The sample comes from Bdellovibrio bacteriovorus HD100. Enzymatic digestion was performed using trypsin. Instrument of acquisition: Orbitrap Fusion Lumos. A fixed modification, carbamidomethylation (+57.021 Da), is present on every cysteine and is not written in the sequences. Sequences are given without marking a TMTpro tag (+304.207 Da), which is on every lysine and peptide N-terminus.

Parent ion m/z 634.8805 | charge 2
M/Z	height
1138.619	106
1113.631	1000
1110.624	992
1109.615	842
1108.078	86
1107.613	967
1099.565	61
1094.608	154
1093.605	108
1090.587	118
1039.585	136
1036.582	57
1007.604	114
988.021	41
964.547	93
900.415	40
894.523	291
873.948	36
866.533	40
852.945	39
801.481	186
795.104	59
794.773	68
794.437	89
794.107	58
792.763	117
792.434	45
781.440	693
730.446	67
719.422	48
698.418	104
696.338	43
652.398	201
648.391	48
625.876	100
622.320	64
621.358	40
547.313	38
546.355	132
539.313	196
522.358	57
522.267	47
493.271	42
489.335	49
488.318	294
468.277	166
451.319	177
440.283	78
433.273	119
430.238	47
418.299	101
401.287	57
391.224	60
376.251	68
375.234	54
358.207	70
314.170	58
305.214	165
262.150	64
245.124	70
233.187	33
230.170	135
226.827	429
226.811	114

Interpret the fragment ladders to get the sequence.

The 2+ precursor at m/z 634.8805 corresponds to a neutral mass of 1267.746 Da.

y series, C-terminal residue first, counted from water plus a proton (19.018):
y2 262.150: +243.132 = a mass that would fit R + S
y3 375.234: +113.084 = L/I
y4 488.318: +113.084 = L/I
y6 730.446: +242.128 = a mass that would fit E + L/I
y7 801.481: +71.035 = A
Final y -> MH+: 467.27 = Y with the terminal +304.21

Series: b; read from: N-terminus; start: a proton (1.007):
b1 468.277: +467.270 = Y with the terminal +304.21
b2 539.313: +71.036 = A
b3 652.398: +113.085 = L/I
b4 781.440: +129.042 = E
b5 894.523: +113.083 = L/I
b6 1007.604: +113.081 = L/I
Last b -> MH+ - H2O (whole peptide): 243.14 = a mass that would fit R + S

Partial sequence: YALELL<243.132>. L stands for leucine or isoleucine, which have the same mass.

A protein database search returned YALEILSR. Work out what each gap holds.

- SR: calculated 243.133, observed 243.132
Whole peptide: calculated 1267.746 Da, measured 1267.746.

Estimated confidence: confident
Interpreted peaks:
781.440 → b4
488.318 → y4
894.523 → b5
652.398 → b3
539.313 → b2
801.481 → y7
468.277 → b1
305.214 → tag ion
1007.604 → b6
625.876 → precursor-H2O 2+
440.283 → a1
245.124 → y2-NH3
358.207 → y3-NH3
730.446 → y6
262.150 → y2
314.170 → int. ALE
375.234 → y3
866.533 → a5